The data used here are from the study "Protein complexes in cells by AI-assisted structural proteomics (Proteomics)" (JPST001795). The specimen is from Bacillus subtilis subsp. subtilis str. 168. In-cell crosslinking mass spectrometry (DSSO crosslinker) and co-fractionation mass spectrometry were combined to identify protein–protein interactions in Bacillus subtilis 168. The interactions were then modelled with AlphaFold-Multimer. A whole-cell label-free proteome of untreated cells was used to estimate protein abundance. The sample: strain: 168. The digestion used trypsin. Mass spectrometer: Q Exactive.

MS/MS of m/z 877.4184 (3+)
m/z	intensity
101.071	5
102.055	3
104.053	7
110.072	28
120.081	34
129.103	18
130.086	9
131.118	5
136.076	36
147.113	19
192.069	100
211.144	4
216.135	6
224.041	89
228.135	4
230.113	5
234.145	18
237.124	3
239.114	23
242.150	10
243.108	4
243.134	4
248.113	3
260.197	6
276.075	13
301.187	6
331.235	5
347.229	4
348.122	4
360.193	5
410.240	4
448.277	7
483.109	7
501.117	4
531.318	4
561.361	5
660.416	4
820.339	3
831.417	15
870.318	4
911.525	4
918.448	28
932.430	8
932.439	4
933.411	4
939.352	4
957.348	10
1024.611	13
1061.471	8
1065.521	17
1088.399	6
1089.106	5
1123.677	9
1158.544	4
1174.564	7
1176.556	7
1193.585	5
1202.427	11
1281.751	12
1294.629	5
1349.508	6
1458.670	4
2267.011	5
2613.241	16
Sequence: HTASDNEDSMNFSAVLNHVLTISK
Confidence: near certain
Elemental formula: C111H176N32O40S
Calculated mass: 2629.2442 Da
Precursor mass error: -4.1 ppm
Matched intensity: 36%
Bond coverage: 15 of 23
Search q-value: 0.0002
Source protein: Uncharacterized protein YbfF (ybfF, O31446)
Organism: Bacillus subtilis
Neutral mass: 2629.233 Da
Marked peaks: imm E (102.055); imm M (104.053); imm H (110.072); imm F (120.081); y1-H2O (129.103); y1-NH3 (130.086); y1 (147.113); y2-H2O (216.135); y2 (234.145); b2 (239.114); y3 (347.229); y4 (448.277); y5 (561.361); y6 (660.416); b8 (870.318); y8 (911.525); b9-H2O (939.352); b9 (957.348); y9 (1024.611); b10 (1088.399); y10 (1123.677); b11 (1202.427); y12 (1281.751); b12 (1349.508); b21-NH3 (2267.011)